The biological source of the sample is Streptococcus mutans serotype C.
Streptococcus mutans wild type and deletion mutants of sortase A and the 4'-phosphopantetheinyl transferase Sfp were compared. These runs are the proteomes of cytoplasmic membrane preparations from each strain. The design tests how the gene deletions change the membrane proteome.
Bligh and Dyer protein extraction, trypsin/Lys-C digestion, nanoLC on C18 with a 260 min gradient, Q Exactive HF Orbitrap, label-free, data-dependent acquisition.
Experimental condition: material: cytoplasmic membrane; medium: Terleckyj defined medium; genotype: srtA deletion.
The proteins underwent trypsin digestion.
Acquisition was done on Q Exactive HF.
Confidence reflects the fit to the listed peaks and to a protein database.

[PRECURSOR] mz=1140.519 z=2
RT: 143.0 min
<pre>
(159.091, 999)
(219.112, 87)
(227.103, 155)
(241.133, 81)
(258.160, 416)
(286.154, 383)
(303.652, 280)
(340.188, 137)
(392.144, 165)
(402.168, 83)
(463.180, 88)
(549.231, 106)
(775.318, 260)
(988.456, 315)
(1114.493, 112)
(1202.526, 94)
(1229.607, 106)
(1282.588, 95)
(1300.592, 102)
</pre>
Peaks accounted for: b2 (219.112), b7 (775.318), b10 (1114.493), b12 (1300.592), b12-18 (1282.588), internal PE (227.103), internal VW (286.154), internal FED (392.144), internal AFED (463.180), imm(W) (159.091)
Assignment: FAQDSPEPELSVAFEDVWVD (90%)
Modifications: none | Neutral mass: 2279.023 Da